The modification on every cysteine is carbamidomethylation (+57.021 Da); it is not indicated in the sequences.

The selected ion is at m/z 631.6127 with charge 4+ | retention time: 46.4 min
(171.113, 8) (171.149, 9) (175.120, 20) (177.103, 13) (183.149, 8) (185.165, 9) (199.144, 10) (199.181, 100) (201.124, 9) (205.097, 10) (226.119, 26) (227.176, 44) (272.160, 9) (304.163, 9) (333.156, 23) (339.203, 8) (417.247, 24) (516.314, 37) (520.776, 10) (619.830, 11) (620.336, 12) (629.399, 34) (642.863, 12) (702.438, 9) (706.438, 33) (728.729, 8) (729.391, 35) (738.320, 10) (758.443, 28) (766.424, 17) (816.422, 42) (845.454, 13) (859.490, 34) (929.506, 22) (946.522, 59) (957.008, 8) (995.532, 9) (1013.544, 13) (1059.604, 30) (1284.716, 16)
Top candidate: LLIGTLSHEKFPQLSTEIVLER
How sure: very strong, 99%
Lower-ranked matches: none
Modifications: none | Chemical formula: C115H191N29O34 | Calculated mass: 2522.4108 Da | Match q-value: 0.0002 | Precursor neutral mass: 2522.422 Da | Residues whose order the peaks leave open: G4-T5, S7-F11, P12-Q13
Peak labels:
m/z 171.113: int IG
m/z 175.120: y1
m/z 199.181: a2
m/z 201.124: int LS
m/z 226.119: int PQ
m/z 227.176: b2
m/z 272.160: int IGT
m/z 304.163: y2
m/z 339.203: int PQL
m/z 417.247: y3
m/z 516.314: y4
m/z 629.399: y5
m/z 642.863: y11(2+)
m/z 728.729: y19(3+)
m/z 758.443: y6
m/z 766.424: y20(3+)
m/z 859.490: y7
m/z 946.522: y8
m/z 957.008: y16(2+)
m/z 1013.544: y17(2+)
m/z 1059.604: y9
m/z 1284.716: y11

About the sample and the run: Species: Arabidopsis thaliana. The proteins were cleaved with trypsin. Fragmentation by HCD; spectra measured on Q Exactive HF.